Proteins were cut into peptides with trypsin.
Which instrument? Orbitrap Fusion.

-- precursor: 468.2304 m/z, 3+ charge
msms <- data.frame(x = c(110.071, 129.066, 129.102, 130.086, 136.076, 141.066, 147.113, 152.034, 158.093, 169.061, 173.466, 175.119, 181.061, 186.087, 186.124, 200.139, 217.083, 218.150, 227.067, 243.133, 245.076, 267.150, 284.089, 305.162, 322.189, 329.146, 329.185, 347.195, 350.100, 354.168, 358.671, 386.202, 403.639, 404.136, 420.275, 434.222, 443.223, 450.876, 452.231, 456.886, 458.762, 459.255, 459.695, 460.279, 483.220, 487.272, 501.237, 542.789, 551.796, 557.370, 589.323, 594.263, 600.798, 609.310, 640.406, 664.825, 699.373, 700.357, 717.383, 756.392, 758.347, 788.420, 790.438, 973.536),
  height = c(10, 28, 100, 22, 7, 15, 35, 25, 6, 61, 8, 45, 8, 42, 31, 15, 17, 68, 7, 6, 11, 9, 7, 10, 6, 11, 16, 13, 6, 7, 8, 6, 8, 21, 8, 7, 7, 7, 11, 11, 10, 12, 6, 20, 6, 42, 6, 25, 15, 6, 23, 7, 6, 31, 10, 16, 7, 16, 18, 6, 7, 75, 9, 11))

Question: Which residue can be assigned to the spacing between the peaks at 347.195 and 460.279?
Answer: The distance between the peaks is 113.084, which fits the residue mass of leucine or isoleucine (L/I), 113.084.

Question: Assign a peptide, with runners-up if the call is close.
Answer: {"GQDEGKAQELEAK": "very strong, 99%"}

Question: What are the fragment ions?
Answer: 129.10 (y1-H2O) | 788.42 (y7) | 218.15 (y2) | 169.06 (b2-NH3) | 487.27 (y9++) | 186.09 (b2) | 147.11 (y1) | 186.12 (internal-GK) | 609.31 (y11++) | 542.79 (y10-H2O++) | 589.32 (y5) | 130.09 (y1-NH3) | 460.28 (y4) | 717.38 (y6) | 217.08 (internal-DE-CO) | 664.83 (y12-NH3++) | 700.36 (y6-NH3) | 329.19 (y3-H2O) | 200.14 (y2-H2O) | 551.80 (y10++) | 347.20 (y3) | 245.08 (internal-DE) | 973.54 (y9) | 329.15 (internal-AQE) | 458.76 (y8++) | 284.09 (b3-NH3) | 227.07 (internal-DE-H2O) | 699.37 (y6-H2O) | 158.09 (a2) | 386.20 (y7-NH3++) | 600.80 (y11-NH3++)

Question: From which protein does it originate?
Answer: Surfeit locus protein 6 (SURF6, O75683), residues 255 to 267.

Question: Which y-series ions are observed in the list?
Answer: y1, y2, y3, y4, y5, y6, y7, y8, y9, y10 and y11.

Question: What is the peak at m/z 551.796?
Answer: The annotation at m/z 551.796 is y10++, which stands for the last 10 residues (EGKAQELEAK), charge 2+.